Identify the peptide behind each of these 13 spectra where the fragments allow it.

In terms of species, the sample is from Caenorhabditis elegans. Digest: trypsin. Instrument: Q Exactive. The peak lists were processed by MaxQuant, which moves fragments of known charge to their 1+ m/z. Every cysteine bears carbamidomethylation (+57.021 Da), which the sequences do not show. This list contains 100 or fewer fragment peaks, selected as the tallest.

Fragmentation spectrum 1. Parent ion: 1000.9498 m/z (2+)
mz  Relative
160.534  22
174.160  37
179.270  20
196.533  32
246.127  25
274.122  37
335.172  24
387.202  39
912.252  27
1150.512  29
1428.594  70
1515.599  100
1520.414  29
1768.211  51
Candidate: CLIVSYDEETDEIQMR - 90%
Mods: only the fixed ones; Share of listed intensity explained: 55%; Source protein: Brix domain-containing protein (lpd-6, O44991); Taxon: Caenorhabditis elegans
Peak annotations: 1515.60 [y12]; 1428.59 [y11]; 387.20 [b3]; 274.12 [b2]; 1150.51 [y9]; 246.13 [a2]

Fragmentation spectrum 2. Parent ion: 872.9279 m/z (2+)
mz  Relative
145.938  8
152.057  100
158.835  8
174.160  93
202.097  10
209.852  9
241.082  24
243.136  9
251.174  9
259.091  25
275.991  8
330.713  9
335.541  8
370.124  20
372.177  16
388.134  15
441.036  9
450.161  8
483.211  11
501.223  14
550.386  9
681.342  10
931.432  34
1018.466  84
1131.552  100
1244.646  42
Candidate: EEELLLSSYSATSSTK - 90%
Mods: none; Share of listed intensity explained: 57%; Source protein: Translocon-associated protein subunit gamma (trap-3, Q95XS1); Taxon: Caenorhabditis elegans
Peak annotations: 1131.55 [y11]; 1018.47 [y10]; 1244.65 [y12]; 931.43 [y9]; 259.09 [b2]; 241.08 [b2-18]; 370.12 [b3-18]; 372.18 [internal EEL]; 388.13 [b3]; 501.22 [b4]; 483.21 [b4-18]; 681.34 [y7]

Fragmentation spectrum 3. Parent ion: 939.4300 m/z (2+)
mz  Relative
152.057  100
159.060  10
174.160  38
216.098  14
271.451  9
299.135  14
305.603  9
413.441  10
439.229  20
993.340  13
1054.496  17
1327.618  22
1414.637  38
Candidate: NTTFSCIDCQLVYTR - 90%
Mods: only the fixed ones; Share of listed intensity explained: 40%; Source protein: Uncharacterized protein C16C10.8 (C16C10.8, Q09464); Taxon: Caenorhabditis elegans
Peak annotations: 1414.64 [y11]; 1327.62 [y10]; 439.23 [y3]; 1054.50 [y8]; 216.10 [b2]; 299.14 [b3-18]

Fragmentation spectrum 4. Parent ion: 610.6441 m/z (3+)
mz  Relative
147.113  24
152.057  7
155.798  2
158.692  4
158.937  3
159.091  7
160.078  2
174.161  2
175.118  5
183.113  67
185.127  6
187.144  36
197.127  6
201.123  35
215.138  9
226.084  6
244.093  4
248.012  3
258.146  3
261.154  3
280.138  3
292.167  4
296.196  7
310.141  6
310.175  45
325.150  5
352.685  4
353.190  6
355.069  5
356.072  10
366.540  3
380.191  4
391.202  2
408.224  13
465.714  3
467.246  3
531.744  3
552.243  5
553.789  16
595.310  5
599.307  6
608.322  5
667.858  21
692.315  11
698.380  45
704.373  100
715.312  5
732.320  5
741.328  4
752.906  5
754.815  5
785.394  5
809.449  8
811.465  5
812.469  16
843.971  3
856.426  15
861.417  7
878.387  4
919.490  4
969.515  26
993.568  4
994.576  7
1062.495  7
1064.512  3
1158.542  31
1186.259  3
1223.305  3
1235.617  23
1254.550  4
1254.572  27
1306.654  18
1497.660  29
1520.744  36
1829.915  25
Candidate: RELAEWALHEAVDYK - 99%
Mods: none; Share of listed intensity explained: 29%; Source protein: Protein mel-28 (mel-28, Q18508); Taxon: Caenorhabditis elegans
Peak annotations: 310.18 [y2]; 1520.74 [b13]; 969.52 [b8]; 1829.92 [precursor]; 147.11 [y1]; 1235.62 [b10]; 1306.65 [b11]; 553.79 [b9(2+)]; 856.43 [b7]; 159.09 [immonium W]; 861.42 [y7]; 599.31 [b5]; 785.39 [b6]; 595.31 [y5]; 292.17 [y2-18]; 380.19 [internal LHE]

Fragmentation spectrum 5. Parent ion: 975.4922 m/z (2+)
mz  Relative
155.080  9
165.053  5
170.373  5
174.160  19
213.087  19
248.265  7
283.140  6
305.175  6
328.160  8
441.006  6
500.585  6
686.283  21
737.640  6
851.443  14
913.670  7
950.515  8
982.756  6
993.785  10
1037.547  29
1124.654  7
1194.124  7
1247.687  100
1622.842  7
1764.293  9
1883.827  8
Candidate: VGGNPDYPISVGFAANMLK - 90%
Mods: none; Share of listed intensity explained: 61%
Peak annotations: 1247.69 [y12]; 1037.55 [y10]; 686.28 [b7-17]; 213.09 [internal PD]; 851.44 [y8]; 328.16 [b4]; 950.52 [y9]; 1622.84 [y15]

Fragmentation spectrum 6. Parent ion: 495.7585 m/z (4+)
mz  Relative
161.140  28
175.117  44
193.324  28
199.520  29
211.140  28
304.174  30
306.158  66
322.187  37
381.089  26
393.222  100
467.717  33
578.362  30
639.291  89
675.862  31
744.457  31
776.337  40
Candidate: ALHALVQEALGTHGFEMR - 90%
Mods: none; Share of listed intensity explained: 66%; Source protein: Probable delta-1-pyrroline-5-carboxylate synthase (alh-13, P54889); Taxon: Caenorhabditis elegans
Peak annotations: 393.22 [b4]; 639.29 [y5]; 306.16 [y2]; 175.12 [y1]; 776.34 [y6]; 322.19 [b3]; 467.72 [y8(2+)]; 304.17 [b3-18]

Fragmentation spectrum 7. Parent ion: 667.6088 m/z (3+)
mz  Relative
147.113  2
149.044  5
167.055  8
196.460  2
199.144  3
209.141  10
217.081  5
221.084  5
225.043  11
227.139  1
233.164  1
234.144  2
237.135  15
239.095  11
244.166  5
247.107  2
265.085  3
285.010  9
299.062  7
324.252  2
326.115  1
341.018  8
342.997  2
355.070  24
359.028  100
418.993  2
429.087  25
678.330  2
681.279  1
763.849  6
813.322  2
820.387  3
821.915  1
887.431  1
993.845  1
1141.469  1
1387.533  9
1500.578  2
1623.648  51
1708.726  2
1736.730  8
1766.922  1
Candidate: HVMDYNNTRDDFDLMD - 90%
Mods: none; Share of listed intensity explained: 25%; Source protein: U3 small nucleolar ribonucleoprotein protein imp3 (C48B6.2, O01513); Taxon: Caenorhabditis elegans
Peak annotations: 1623.65 [b13]; 237.14 [b2]; 209.14 [a2]; 1736.73 [b14]; 265.09 [y2]; 1708.73 [a14]; 681.28 [b11(2+)]

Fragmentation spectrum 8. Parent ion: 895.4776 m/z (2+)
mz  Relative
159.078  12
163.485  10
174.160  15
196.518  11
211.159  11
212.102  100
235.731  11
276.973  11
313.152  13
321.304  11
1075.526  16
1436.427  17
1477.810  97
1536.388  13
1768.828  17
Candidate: NPTPGAYTWILVDSKK - 60% or other - 40%
Peak annotations: 212.10 [b2]; 1477.81 [y13]; 313.15 [b3]

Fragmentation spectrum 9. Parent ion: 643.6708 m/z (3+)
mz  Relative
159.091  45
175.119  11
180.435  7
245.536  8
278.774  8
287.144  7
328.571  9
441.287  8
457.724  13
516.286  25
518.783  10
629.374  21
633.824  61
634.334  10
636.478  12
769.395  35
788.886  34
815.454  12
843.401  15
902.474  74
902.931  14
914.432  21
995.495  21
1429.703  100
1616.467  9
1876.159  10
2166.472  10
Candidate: HVLESYNALSWLNLNR - 90%
Mods: none; Share of listed intensity explained: 39%; Source protein: Mediator of RNA polymerase II transcription subunit 13 (let-19, Q93442); Taxon: Caenorhabditis elegans
Peak annotations: 902.47 [y7]; 159.09 [immonium W]; 516.29 [y4]; 914.43 [b8]; 629.37 [y5]; 843.40 [b7]; 457.72 [b8(2+)]; 815.45 [y6]; 175.12 [y1]

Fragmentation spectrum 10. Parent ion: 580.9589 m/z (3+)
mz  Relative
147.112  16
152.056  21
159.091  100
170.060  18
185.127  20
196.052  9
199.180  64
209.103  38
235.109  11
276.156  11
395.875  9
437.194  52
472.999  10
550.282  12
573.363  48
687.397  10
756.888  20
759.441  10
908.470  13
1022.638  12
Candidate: HAPMISDETWAIIEK - 99%
Mods: none; Share of listed intensity explained: 61%; Source protein: Ribonucleoside-diphosphate reductase large subunit (rnr-1, Q03604); Taxon: Caenorhabditis elegans
Peak annotations: 159.09 [immonium W]; 437.19 [b4]; 573.36 [y5]; 209.10 [b2]; 185.13 [internal AI]; 147.11 [y1]; 550.28 [b5]; 276.16 [y2]; 759.44 [y6]

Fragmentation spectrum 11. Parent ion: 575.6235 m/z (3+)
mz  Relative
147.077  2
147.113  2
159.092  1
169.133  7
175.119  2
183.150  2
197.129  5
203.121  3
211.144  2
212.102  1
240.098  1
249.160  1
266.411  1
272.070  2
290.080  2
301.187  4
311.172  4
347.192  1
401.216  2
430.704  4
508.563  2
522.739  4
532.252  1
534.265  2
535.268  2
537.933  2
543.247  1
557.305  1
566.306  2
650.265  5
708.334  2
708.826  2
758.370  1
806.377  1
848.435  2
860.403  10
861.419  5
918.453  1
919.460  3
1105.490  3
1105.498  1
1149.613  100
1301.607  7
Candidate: IPVNPVGSGGGTHSSSSGK - 90%
Mods: none; Share of listed intensity explained: 9%; Source protein: DH domain-containing protein (rhgf-3, A0A0K3AQN0); Taxon: Caenorhabditis elegans
Peak annotations: 1301.61 [y15]; 1105.49 [y13]; 147.11 [y1]; 211.14 [b2]; 708.33 [y16(2+)]; 183.15 [a2]; 537.93 [y18(3+)]

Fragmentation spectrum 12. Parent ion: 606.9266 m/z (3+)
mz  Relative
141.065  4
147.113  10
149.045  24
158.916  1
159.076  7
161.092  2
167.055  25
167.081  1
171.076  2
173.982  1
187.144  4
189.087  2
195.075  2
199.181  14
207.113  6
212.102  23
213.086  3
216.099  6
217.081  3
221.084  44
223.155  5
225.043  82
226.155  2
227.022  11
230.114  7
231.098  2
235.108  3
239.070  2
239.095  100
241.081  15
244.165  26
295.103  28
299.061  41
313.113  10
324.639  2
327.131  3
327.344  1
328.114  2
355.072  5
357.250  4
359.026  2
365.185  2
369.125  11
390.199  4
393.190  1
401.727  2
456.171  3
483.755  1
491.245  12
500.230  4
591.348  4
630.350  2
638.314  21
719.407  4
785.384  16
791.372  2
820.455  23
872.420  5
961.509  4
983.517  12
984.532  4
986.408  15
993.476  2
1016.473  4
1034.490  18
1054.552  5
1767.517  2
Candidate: EEQSEENTSFFTNEK - 90%
Mods: none; Share of listed intensity explained: 12%
Peak annotations: 638.31 [y5]; 785.38 [y6]; 241.08 [b2-18]; 491.25 [y4]; 147.11 [y1]; 872.42 [y7]; 390.20 [y3]; 456.17 [b4-18]; 231.10 [a2]; 393.19 [y6(2+)]

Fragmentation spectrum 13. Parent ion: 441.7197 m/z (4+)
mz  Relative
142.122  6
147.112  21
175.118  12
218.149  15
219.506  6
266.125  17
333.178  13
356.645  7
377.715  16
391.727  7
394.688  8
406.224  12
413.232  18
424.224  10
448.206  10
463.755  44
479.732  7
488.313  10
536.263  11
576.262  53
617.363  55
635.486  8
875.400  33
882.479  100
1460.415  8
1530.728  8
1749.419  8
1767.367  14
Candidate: LHDLHGDSITVGADGEK - 90%
Mods: none; Share of listed intensity explained: 28%; Source protein: Small ribosomal subunit protein eS1 (rps-3A, P48154); Taxon: Caenorhabditis elegans
Peak annotations: 576.26 [y6]; 875.40 [b8]; 147.11 [y1]; 333.18 [y3]; 536.26 [b10-18(2+)]; 448.21 [y4]; 394.69 [b7(2+)]